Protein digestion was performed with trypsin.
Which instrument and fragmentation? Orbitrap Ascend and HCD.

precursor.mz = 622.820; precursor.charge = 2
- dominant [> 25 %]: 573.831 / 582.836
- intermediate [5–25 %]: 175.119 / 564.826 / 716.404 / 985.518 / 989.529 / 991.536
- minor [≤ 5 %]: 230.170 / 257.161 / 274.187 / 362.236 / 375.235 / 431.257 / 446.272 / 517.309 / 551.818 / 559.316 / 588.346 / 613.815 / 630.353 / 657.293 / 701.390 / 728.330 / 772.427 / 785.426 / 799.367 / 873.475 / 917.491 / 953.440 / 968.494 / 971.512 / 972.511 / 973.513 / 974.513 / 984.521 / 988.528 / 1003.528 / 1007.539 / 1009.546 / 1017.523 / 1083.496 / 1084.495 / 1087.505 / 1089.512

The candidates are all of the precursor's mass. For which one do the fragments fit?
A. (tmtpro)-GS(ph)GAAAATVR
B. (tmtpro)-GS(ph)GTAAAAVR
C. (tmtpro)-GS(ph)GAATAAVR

(tmtpro)-GS(ph)GAAAATVR, listed as A. A count of matched b and y ions gives 11 for A, 4 for B and 8 for C.

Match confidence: almost certain
Annotated peaks: y1 (175.119) | y2-NH3 (257.161) | y2 (274.187) | b1 (362.236) | y3 (375.235) | b2-H3PO4 (431.257) | y4 (446.272) | y5 (517.309) | b4-H3PO4 (559.316) | prec-H3PO4++ (573.831) | y6 (588.346) | prec-H2O++ (613.815) | b5-H3PO4 (630.353) | b4 (657.293) | b6-H3PO4 (701.390) | y8 (716.404) | b5 (728.330) | b7-H3PO4 (772.427) | y9-H3PO4 (785.426) | b6 (799.367) | b8-H3PO4 (873.475) | b8-H2O (953.440)